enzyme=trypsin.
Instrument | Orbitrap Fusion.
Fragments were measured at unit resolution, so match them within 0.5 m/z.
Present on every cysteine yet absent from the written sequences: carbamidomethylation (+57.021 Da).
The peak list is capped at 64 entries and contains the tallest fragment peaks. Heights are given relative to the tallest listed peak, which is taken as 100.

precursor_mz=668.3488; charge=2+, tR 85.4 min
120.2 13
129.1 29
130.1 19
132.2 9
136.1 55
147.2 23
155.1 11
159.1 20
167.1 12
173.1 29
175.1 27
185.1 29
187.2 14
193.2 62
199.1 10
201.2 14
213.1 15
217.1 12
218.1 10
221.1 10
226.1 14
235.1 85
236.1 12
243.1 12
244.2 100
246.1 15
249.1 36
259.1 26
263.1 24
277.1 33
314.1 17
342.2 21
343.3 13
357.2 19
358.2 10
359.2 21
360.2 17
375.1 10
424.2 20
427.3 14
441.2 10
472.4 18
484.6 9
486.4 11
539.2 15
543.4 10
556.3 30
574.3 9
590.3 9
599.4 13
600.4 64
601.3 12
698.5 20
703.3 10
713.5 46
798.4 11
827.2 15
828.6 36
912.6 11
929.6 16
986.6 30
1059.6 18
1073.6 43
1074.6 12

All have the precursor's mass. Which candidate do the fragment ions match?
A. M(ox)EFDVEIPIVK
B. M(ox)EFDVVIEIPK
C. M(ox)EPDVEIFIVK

B.

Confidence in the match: 99%
Matched peaks:
ion	m/z
y1-H2O	129.1
y1	147.2
y2-H2O	226.1
y2	244.2
a2	249.1
b2-H2O	259.1
b2	277.1
y3	357.2
b3	424.2
y4	486.4
b4	539.2
y5	599.4
y6	698.5
y8	912.6
y9	1059.6